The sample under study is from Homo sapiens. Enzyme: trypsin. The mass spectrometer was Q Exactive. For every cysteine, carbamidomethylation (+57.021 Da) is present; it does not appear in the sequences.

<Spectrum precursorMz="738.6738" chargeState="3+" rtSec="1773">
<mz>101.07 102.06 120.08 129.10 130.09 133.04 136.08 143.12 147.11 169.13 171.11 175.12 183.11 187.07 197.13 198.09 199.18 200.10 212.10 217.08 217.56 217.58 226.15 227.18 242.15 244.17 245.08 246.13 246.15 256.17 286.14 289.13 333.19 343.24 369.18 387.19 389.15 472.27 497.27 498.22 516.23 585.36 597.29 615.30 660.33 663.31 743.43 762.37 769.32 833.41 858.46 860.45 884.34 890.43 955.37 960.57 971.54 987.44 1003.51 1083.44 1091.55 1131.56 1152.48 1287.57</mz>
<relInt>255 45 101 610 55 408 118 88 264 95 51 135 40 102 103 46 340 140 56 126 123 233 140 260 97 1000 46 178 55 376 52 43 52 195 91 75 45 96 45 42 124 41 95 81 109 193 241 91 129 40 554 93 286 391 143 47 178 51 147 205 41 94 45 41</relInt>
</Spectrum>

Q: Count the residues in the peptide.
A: Length: 19 residues.

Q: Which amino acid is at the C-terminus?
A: Lysine (K)

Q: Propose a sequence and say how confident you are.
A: KCSYTEDAQCIDGTIEVPK, confident

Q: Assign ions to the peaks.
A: y1 = 147.11 | y2 = 244.17 | y3 = 343.24 | y4 = 472.27 | y5 = 585.36 | y7 = 743.43 | y8 = 858.46 | y9 = 971.54 | y10 = 1131.56 | b2 = 289.13 | b6 = 769.32 | b7 = 884.34 | b8 = 955.37 | b9 = 1083.44 | y1-H2O = 129.10 | y1-NH3 = 130.09 | y2-H2O = 226.15 | int IDG = 286.14 | int CID = 389.15 | immonium Q = 101.07 | immonium E = 102.06 | immonium C(cam) = 133.04 | immonium Y = 136.08

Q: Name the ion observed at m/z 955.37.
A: The peak at m/z 955.37 belongs to b8, i.e. the first 8 residues (KCSYTEDA), charge 1+.